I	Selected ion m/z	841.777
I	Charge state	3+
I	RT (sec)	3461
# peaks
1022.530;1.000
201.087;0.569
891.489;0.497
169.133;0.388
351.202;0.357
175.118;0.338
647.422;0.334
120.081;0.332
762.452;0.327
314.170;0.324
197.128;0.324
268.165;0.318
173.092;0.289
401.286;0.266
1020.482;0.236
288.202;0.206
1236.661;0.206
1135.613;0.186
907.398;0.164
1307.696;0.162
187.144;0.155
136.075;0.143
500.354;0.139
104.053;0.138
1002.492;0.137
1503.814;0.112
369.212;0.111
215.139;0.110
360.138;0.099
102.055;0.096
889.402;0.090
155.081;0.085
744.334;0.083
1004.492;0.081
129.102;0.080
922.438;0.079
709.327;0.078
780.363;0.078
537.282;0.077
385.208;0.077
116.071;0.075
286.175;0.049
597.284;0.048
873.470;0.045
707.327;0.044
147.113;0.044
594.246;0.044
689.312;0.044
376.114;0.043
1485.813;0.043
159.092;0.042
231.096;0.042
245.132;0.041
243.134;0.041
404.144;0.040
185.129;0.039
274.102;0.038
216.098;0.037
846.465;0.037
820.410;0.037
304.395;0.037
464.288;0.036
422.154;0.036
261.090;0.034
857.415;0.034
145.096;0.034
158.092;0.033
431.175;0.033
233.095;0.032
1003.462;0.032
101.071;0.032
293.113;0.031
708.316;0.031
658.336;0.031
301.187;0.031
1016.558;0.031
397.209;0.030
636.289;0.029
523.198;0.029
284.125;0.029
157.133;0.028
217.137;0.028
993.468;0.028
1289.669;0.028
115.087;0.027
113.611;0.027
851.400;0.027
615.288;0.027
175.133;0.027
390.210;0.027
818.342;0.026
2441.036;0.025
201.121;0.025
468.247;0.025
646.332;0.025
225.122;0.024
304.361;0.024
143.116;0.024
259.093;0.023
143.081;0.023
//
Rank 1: AELATEEYLPVATIMEDFVILR (prob. 99%)
Modified residues: none | Chemical formula: C115H183N25O36S | Monoisotopic mass: 2522.2978 Da | Intensity explained: 78% | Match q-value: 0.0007 | Protein match: 26S proteasome non-ATPase regulatory subunit RPN1 C-terminal domain-containing protein (PCOR1329_LOCUS11768, A0ABN9QGN3) | Protein positions: 81-102 | Measured neutral mass: 2522.309 Da
Ions assigned:
* 102.055 = E immonium
* 104.053 = M immonium
* 120.081 = F immonium
* 136.075 = Y immonium
* 157.133 = int. LA-CO
* 158.092 = y1-NH3
* 169.133 = int. PV-CO
* 173.092 = a2
* 175.118 = y1
* 185.129 = int. LA
* 187.144 = int. TI-CO
* 197.128 = int. PV
* 201.087 = b2
* 215.139 = int. TI
* 217.137 = int. IM-CO
* 225.122 = int. EL-H2O
* 231.096 = int. TE
* 233.095 = int. ME-CO
* 243.134 = int. EL
* 245.132 = int. IM
* 259.093 = int. EE
* 261.090 = int. ME
* 268.165 = int. PVA
* 286.175 = a3
* 288.202 = y2
* 293.113 = int. EY
* 314.170 = b3
* 360.138 = int. TEE
* 369.212 = int. PVAT
* 376.114 = int. MED
* 385.208 = b4
* 401.286 = y3
* 404.144 = int. EEY-H2O
* 422.154 = int. EEY
* 431.175 = int. ATEE
* 468.247 = b5-H2O
* 500.354 = y4
* 523.198 = int. TEEY
* 597.284 = b6-H2O
* 615.288 = b6
* 647.422 = y5
* 744.334 = b7
* 762.452 = y6
* 873.470 = y7-H2O
* 891.489 = y7
* 907.398 = b8
* 1020.482 = b9
* 1022.530 = y8
* 1135.613 = y9
* 1236.661 = y10
* 1307.696 = y11
* 1485.813 = y13-H2O
* 1503.814 = y13

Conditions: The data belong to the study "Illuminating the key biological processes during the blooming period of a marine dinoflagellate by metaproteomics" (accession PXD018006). Sample source (organism): Prorocentrum donghaiense. Experimental condition: material: cells (field phytoplankton); setting: coastal sea, dinoflagellate bloom area; extract: tryptic peptides, high-pH reversed-phase fraction. Peptides were generated by digestion with trypsin. The peptide ions were fragmented by HCD; the mass spectrometer was Q Exactive HF.